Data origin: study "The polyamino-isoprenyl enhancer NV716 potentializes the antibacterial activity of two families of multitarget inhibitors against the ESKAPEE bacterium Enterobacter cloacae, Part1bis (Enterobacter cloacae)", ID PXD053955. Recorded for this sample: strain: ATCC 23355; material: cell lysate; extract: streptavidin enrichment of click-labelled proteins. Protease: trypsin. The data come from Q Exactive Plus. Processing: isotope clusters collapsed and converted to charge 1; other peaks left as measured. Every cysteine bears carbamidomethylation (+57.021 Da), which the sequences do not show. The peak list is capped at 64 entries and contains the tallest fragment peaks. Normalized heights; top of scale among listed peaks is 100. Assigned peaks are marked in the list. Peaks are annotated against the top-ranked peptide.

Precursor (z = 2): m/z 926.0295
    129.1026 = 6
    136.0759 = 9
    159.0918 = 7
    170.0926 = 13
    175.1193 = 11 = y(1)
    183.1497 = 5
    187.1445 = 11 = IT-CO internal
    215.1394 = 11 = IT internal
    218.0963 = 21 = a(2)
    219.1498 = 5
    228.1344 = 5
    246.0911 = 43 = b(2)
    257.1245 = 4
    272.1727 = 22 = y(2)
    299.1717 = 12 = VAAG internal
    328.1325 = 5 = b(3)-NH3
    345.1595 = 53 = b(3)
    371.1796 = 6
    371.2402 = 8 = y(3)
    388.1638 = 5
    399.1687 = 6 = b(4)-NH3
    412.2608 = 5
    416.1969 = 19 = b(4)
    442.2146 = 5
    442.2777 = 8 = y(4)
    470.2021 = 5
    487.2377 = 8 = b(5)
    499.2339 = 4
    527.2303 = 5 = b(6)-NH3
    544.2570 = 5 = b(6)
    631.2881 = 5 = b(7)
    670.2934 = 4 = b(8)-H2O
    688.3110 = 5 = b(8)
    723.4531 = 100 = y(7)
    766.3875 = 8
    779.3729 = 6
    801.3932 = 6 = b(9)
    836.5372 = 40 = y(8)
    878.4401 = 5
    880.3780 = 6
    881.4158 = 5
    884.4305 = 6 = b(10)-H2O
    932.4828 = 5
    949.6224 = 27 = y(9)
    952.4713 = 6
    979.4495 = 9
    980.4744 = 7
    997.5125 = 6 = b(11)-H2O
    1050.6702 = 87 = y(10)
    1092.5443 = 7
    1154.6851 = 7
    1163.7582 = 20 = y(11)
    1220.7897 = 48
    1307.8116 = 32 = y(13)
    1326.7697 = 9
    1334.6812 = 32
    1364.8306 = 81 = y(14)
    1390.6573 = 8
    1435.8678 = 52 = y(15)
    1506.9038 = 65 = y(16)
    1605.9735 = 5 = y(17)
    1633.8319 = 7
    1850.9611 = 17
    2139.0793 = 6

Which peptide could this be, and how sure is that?
NMVAAGSGITLLPALAVPR
Reliability: 99%